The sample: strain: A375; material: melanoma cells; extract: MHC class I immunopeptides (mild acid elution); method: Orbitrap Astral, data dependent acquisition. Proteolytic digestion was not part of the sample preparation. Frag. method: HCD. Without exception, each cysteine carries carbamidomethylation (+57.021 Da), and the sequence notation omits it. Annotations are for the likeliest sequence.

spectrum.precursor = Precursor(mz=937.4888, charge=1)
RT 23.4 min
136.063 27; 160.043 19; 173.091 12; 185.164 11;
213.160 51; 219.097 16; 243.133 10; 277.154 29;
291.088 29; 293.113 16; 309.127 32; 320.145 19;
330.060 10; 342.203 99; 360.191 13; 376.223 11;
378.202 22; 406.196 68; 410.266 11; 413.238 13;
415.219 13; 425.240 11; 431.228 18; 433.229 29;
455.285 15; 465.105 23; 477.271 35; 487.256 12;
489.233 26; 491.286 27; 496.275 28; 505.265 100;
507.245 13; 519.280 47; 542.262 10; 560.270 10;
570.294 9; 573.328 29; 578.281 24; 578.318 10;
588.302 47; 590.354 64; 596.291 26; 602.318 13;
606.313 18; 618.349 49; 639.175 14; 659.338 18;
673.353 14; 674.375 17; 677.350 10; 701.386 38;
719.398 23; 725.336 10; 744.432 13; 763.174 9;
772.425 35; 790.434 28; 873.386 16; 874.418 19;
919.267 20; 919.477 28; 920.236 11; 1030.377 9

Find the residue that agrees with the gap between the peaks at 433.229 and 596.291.
The peaks are 163.062 apart, matching tyrosine (Y) with residue mass 163.063.

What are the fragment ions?
| m/z | ion |
|---|---|
| 185.16 | a2 |
| 213.16 | b2 |
| 219.10 | y2 |
| 320.15 | y3 |
| 342.20 | b3 |
| 360.19 | internal-YLT-H2O |
| 378.20 | internal-YLT |
| 406.20 | internal-LEY |
| 415.22 | y4-H2O |
| 433.23 | y4 |
| 477.27 | a4 |
| 487.26 | b4-H2O |
| 505.27 | b4 |
| 507.25 | internal-EYLT |
| 519.28 | internal-LEYL |
| 578.28 | y5-H2O |
| 590.35 | a5 |
| 596.29 | y5 |
| 618.35 | b5 |
| 701.39 | b6-H2O |
| 719.40 | b6 |
| 725.34 | y6 |
| 772.43 | b7-H2O |
| 790.43 | b7 |
| 919.48 | precursor-H2O |

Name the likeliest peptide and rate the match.
VLEYLTAE
Posterior probability: 99%
Also possible: none found